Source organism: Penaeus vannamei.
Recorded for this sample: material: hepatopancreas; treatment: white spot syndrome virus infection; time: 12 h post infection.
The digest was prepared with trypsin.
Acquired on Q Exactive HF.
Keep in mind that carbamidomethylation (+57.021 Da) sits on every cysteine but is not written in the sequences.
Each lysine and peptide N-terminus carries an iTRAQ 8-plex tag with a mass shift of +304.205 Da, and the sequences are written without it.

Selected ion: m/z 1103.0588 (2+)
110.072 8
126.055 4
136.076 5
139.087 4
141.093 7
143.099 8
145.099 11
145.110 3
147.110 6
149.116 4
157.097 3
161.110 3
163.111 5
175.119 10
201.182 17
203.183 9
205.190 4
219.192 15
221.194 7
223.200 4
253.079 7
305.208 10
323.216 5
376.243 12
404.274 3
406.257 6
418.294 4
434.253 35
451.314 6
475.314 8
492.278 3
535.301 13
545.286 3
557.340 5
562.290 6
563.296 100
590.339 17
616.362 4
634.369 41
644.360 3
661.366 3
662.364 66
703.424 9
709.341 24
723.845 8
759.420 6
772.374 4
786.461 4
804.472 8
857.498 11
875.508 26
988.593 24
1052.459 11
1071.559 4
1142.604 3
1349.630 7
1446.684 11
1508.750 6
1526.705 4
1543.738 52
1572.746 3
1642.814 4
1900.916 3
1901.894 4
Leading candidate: EEVPPPTVPMDYNWAR
ID confidence: 99%
Modified residues: only the fixed ones | Chemical formula: C93[13C]7H149N24[15N]O29S | Calculated mass: 2204.0879 Da | Precursor mass error: +6.9 ppm | Bond coverage: 8 of 15 | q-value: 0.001 | Protein: ATP citrate synthase (C7M84_016871, A0A3R7PAD7) | Position in protein: 707-722 | Taxon: Penaeus vannamei | Measured neutral mass: 2204.103 Da | Residues whose order the peaks leave open: P6-V8, P9-D11, Y12-A15
Peaks accounted for: b2 = 563.296, b3 = 662.364, y13 = 1543.738, a3 = 634.369, b1 = 434.253, y5 = 709.341, a2 = 535.301, y8 = 1052.459, y12 = 1446.684, y1 = 175.119, y12++ = 723.845, y11 = 1349.630, a1 = 406.257, b4 = 759.420, immonium Y = 136.076, y14 = 1642.814, y13-NH3 = 1526.705, y13++ = 772.374, b3-H2O = 644.360, internal PPPTV = 492.278, b2-H2O = 545.286